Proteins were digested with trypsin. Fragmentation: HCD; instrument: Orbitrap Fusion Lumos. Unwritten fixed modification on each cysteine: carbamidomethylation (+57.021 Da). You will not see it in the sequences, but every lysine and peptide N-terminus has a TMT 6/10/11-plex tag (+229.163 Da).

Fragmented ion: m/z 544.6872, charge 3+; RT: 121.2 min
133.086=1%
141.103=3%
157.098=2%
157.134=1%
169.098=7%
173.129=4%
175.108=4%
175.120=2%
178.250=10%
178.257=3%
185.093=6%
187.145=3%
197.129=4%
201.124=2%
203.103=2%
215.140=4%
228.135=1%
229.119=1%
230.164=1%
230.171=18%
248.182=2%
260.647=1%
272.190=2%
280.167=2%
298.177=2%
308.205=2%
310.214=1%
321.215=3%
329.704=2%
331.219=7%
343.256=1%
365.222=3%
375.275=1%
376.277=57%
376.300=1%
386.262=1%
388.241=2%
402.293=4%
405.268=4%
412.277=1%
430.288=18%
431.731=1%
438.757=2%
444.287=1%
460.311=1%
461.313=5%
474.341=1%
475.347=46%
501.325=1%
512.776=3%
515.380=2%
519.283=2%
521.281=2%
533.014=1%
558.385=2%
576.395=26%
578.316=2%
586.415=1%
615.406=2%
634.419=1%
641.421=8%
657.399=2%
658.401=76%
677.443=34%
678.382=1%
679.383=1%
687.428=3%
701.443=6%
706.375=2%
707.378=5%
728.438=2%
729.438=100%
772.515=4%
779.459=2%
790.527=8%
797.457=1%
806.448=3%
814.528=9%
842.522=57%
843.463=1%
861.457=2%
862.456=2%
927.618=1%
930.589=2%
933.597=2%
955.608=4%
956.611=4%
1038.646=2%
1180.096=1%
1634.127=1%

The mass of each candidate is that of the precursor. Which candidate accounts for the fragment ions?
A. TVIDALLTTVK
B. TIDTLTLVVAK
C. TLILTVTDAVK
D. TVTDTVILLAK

A, sequence TVIDALLTTVK.

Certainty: 99%
Identified fragments: 173.129: int(TV-CO), 175.108: int(TT-CO), 185.093: int(TT-H2O), 187.145: int(LT-CO), 197.129: int(LT-H2O), 201.124: int(TV), 203.103: int(TT), 215.140: int(LT), 229.119: int(ID), 230.171: cleaved tag, 331.219: b1, 376.277: y1, 402.293: a2, 412.277: b2-H2O, 430.288: b2, 475.347: y2, 515.380: a3, 558.385: y3-H2O, 576.395: y3, 658.401: b4, 677.443: y4, 701.443: a5, 729.438: b5, 772.515: y5-H2O, 790.527: y5, 814.528: a6, 842.522: b6, 927.618: a7, 955.608: b7, 956.611: b7 isotope, 1038.646: b8-H2O